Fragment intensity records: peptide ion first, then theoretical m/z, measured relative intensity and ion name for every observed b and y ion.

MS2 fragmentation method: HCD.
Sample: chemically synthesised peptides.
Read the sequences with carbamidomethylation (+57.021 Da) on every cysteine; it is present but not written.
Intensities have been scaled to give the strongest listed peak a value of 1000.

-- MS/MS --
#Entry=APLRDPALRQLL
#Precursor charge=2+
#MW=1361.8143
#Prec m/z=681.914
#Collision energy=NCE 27
m/z	norm. int.	Ion
132.102	20	y1
169.097	30	b2
245.186	20	y2
373.245	10	y3
438.282	60	b4
495.796	160	b9^2
529.346	20	y4
541.327	20	y9^2
553.309	1000	b5
559.825	70	b10^2
597.870	20	y10^2
616.367	130	b11^2
646.396	30	y11^2
721.399	20	b7
810.520	850	y7
834.483	30	b8
925.547	60	y8

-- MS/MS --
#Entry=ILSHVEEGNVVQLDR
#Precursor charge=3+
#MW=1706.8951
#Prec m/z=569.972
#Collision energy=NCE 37
m/z	norm. int.	Ion
175.119	440	y1
227.175	50	b2
290.146	110	y2
315.682	20	y5^2
403.230	330	y3
451.266	130	b4
490.246	30	b9^2
515.270	40	y9^2
531.289	1000	y4
539.780	10	b10^2
550.335	200	b5
630.357	800	y5
679.377	120	b6
729.425	90	y6
808.420	100	b7
843.468	20	y7
865.441	120	b8
900.490	20	y8
979.484	330	b9
1029.532	10	y9
1078.553	70	b10
1158.575	20	y10
1257.643	20	y11

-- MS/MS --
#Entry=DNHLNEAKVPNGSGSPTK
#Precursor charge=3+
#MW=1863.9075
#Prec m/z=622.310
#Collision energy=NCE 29
m/z	norm. int.	Ion
147.113	138	y1
230.077	17	b2
248.160	17	y2
345.213	121	y3
362.156	17	b6^2
367.136	259	b3
422.712	689	y9^2
461.723	69	b8^2
472.246	121	y10^2
480.220	155	b4
489.267	52	y5
511.257	396	b9^2
536.293	34	y11^2
559.783	34	b10^2
571.812	52	y12^2
576.299	34	y6
594.263	69	b5
633.320	172	y7
693.355	172	y14^2
723.306	155	b6
747.363	155	y8
749.897	155	y15^2
760.858	34	b15^2
794.343	379	b7
818.426	69	y16^2
844.416	1000	y9
922.438	190	b8
943.484	86	y10
1021.506	103	b9

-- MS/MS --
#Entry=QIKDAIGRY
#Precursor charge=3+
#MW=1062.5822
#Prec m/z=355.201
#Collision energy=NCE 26
m/z	norm. int.	Ion
254.648	30	y4^2
338.182	10	y2
395.204	1000	y3
411.727	60	y7^2
441.761	10	b8^2
508.288	140	y4
556.309	60	b5
579.325	60	y5
694.352	60	y6

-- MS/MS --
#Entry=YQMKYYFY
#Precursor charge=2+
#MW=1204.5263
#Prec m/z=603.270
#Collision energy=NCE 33
m/z	norm. int.	Ion
182.081	1000	y1
292.129	650	b2
329.150	460	y2
512.733	80	b7^2
551.265	120	b4
714.328	350	b5
783.371	130	y5
877.391	240	b6
914.412	230	y6
1024.460	120	b7

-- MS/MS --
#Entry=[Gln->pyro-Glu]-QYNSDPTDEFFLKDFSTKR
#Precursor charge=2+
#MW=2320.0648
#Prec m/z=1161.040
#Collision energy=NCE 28
m/z	norm. int.	Ion
175.119	100	y1
275.103	10	b2
303.214	10	y2
389.146	80	b3
404.262	10	y3
476.178	20	b4
491.294	30	y4
591.205	30	b5
638.362	140	y5
709.377	80	y11^2
753.389	110	y6
766.891	20	y12^2
865.941	1000	y14^2
881.484	80	y7
904.332	10	b8
923.455	30	y15^2
966.971	30	y16^2
994.568	60	y8
1023.992	20	y17^2
1033.375	30	b9
1141.636	80	y9
1180.443	20	b10
1288.705	50	y10
1417.747	60	y11
1532.774	20	y12
1683.717	30	b14
1730.875	40	y14